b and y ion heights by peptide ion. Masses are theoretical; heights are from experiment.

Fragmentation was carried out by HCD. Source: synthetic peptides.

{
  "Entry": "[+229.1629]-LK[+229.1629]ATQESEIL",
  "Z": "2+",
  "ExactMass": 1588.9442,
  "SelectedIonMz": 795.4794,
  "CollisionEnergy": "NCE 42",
  "mz_values": [132.102, 245.186, 343.254, 500.831, 565.353, 608.869, 673.390, 700.512, 729.932, 771.549, 872.597, 1000.656, 1129.698, 1216.730, 1345.773],
  "intensity_values": [50, 90, 180, 529, 999, 849, 460, 140, 20, 80, 70, 60, 60, 30, 40],
  "ann": ["y1", "y2", "b1", "b5++", "b6++", "b7++", "b8++", "b2", "b9++", "b3", "b4", "b5", "b6", "b7", "b8"]
}

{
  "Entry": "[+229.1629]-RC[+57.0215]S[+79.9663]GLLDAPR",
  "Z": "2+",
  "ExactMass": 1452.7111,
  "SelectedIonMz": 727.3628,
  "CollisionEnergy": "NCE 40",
  "mz_values": [175.119, 272.172, 343.209, 386.271, 442.207, 458.236, 556.262, 571.320, 684.404, 741.425, 1111.517],
  "intensity_values": [380, 160, 999, 140, 20, 30, 30, 50, 20, 80, 20],
  "ann": ["y1", "y2", "y3", "b1", "b5++", "y4", "b7++", "y5", "y6", "y7", "b7"]
}

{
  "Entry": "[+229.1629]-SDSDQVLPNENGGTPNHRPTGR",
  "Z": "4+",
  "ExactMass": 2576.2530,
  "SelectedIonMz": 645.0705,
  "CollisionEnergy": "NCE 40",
  "mz_values": [175.119, 232.140, 430.241, 432.229, 467.752, 519.261, 575.297, 632.319, 634.288, 696.840, 753.861, 754.360, 762.347, 802.388, 858.930, 861.415, 974.499],
  "intensity_values": [210, 40, 250, 110, 130, 80, 160, 140, 539, 90, 180, 90, 999, 709, 70, 500, 110],
  "ann": ["y1", "y2", "y4", "b2", "y8++", "b3", "y11++", "y12++", "b4", "y13++", "y14++", "y21+++", "b5", "y15++", "y16++", "b6", "b7"]
}

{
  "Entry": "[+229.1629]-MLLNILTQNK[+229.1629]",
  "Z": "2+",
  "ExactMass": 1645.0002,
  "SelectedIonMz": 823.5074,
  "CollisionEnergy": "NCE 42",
  "mz_values": [361.211, 376.276, 473.300, 474.295, 490.319, 587.379, 618.377, 701.422, 719.425, 832.509, 927.590, 945.593, 1028.638, 1059.636, 1156.696, 1172.720, 1270.739, 1285.804],
  "intensity_values": [999, 270, 120, 739, 260, 390, 190, 799, 280, 200, 150, 60, 50, 90, 10, 50, 10, 20],
  "ann": ["b1", "y1", "y6++", "b2", "y2", "b3", "y3", "b4", "y4", "y5", "b6", "y6", "b7", "y7", "b8", "y8", "b9", "y9"]
}

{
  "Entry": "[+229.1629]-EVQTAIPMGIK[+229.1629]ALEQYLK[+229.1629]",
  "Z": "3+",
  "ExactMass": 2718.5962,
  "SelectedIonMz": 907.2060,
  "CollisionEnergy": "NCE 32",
  "mz_values": [359.213, 376.276, 758.425, 813.986, 871.509, 925.055],
  "intensity_values": [250, 250, 250, 250, 749, 999],
  "ann": ["b1", "y1", "b5", "b11++", "b6", "y12++"]
}

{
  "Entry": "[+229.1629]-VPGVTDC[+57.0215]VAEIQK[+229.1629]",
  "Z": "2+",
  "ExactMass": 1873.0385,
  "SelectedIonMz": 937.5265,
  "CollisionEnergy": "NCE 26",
  "mz_values": [329.239, 376.276, 426.291, 483.313, 504.334, 582.381, 617.418, 683.429, 746.461, 773.411, 798.456, 817.498, 916.567, 958.487, 1057.555, 1076.597, 1128.592, 1191.624, 1257.635, 1292.672, 1370.719, 1391.740, 1498.777, 1545.814],
  "intensity_values": [999, 110, 10, 20, 120, 70, 100, 20, 60, 829, 130, 90, 30, 20, 20, 170, 30, 40, 70, 80, 50, 10, 40, 789],
  "ann": ["b1", "y1", "b2", "b3", "y2", "b4", "y3", "b5", "y4", "y12++", "b6", "y5", "y6", "b7", "b8", "y7", "b9", "y8", "b10", "y9", "b11", "y10", "b12", "y12"]
}

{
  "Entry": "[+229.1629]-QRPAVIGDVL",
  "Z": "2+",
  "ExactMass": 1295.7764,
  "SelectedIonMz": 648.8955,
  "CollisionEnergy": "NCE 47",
  "mz_values": [132.102, 231.170, 358.229, 391.248, 447.790, 476.301, 514.330, 533.814, 611.383, 682.420, 781.488, 1066.621],
  "intensity_values": [160, 140, 330, 270, 110, 140, 210, 999, 30, 140, 160, 230],
  "ann": ["y1", "y2", "b1", "b5++", "b6++", "b7++", "b2", "b8++", "b3", "b4", "b5", "b8"]
}

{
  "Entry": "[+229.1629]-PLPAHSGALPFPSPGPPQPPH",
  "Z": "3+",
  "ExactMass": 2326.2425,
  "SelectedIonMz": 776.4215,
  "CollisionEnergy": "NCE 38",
  "mz_values": [156.077, 253.130, 327.223, 336.677, 350.182, 373.232, 413.714, 416.748, 440.307, 445.258, 457.230, 478.241, 480.777, 537.319, 575.294, 585.845, 608.397, 659.379, 672.346, 729.368, 745.456, 826.421, 832.488, 889.509, 913.453, 960.546, 1010.505, 1073.630, 1157.574, 1254.627, 1317.752],
  "intensity_values": [619, 290, 20, 120, 919, 420, 70, 360, 390, 929, 20, 50, 999, 190, 70, 30, 769, 20, 340, 100, 130, 330, 40, 100, 40, 190, 150, 120, 30, 80, 20],
  "ann": ["y1", "y2", "b1", "y6++", "y3", "b5++", "y8++", "b6++", "b2", "b7++", "y9++", "y4", "b8++", "b9++", "y5", "b10++", "b4", "b11++", "y6", "y7", "b5", "y8", "b6", "b7", "y9", "b8", "y10", "b9", "y11", "y12", "b11"]
}

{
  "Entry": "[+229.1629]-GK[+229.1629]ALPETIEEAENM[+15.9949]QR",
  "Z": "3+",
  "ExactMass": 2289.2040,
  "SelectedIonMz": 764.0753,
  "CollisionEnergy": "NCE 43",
  "mz_values": [175.119, 287.192, 303.178, 322.728, 358.247, 414.789, 463.315, 527.837, 564.256, 578.361, 634.903, 644.450, 699.424, 715.487, 763.945, 799.464, 828.571, 1022.421, 1054.666, 1155.714],
  "intensity_values": [410, 90, 220, 260, 849, 999, 40, 619, 20, 400, 120, 280, 140, 210, 90, 20, 160, 10, 40, 20],
  "ann": ["y1", "b1", "y2", "b2++", "b3++", "b4++", "b5++", "b6++", "y4", "b7++", "b8++", "b2", "b9++", "b3", "b10++", "b11++", "b4", "y8", "b6", "b7"]
}

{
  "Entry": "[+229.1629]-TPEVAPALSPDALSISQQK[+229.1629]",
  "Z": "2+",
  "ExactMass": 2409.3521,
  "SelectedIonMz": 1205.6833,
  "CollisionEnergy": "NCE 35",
  "mz_values": [331.218, 376.276, 428.271, 504.334, 557.313, 632.393, 656.382, 658.375, 719.425, 727.419, 824.472, 832.509, 842.478, 895.509, 919.541, 1008.593, 1032.625, 1040.578, 1095.625, 1103.662, 1218.689, 1307.704, 1315.742, 1378.742, 1402.774, 1491.826, 1515.858, 1586.895, 1683.948, 1691.942, 1754.985, 1854.053],
  "intensity_values": [999, 390, 10, 270, 749, 190, 839, 30, 639, 969, 70, 180, 50, 220, 390, 260, 120, 40, 210, 410, 60, 120, 619, 40, 330, 40, 100, 60, 509, 30, 150, 40],
  "ann": ["b1", "y1", "b2", "y2", "b3", "y3", "b4", "y10++", "y4", "b5", "b6", "y5", "y14++", "b7", "y6", "b8", "y7", "y18++", "b9", "y8", "y9", "b11", "y10", "b12", "y11", "b13", "y12", "y13", "y14", "b15", "y15", "y16"]
}

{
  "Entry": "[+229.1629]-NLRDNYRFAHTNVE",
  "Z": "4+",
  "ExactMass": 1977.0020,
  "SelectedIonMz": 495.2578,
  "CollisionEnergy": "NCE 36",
  "mz_values": [148.060, 247.129, 307.203, 344.213, 364.716, 387.882, 421.738, 457.297, 460.584, 506.271, 539.953, 577.967, 581.320, 610.990, 690.373, 758.902, 866.447],
  "intensity_values": [352, 113, 28, 28, 169, 42, 56, 42, 211, 746, 197, 999, 42, 42, 84, 42, 42],
  "ann": ["y1", "y2", "b3++", "b1", "b4++", "b7+++", "b5++", "b2", "b9+++", "b10+++", "b11+++", "b12+++", "b7++", "b13+++", "b9++", "b10++", "b12++"]
}

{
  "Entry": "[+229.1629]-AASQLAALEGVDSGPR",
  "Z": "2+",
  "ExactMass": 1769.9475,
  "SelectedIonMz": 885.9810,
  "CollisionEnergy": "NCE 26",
  "mz_values": [175.119, 272.172, 301.207, 329.193, 372.244, 416.225, 459.276, 531.252, 587.335, 687.342, 700.419, 771.456, 816.385, 842.493, 929.469, 955.577, 1000.506, 1071.543, 1084.620, 1141.641, 1184.627, 1240.710, 1312.686, 1355.737, 1399.718, 1442.769, 1470.755, 1499.790],
  "intensity_values": [20, 30, 190, 40, 180, 999, 110, 50, 190, 250, 220, 190, 90, 170, 90, 110, 120, 150, 150, 20, 90, 40, 40, 290, 80, 20, 80, 20],
  "ann": ["y1", "y2", "b1", "y3", "b2", "y4", "b3", "y5", "b4", "y7", "b5", "b6", "y8", "b7", "y9", "b8", "y10", "y11", "b9", "b10", "y12", "b11", "y13", "b12", "y14", "b13", "y15", "b14"]
}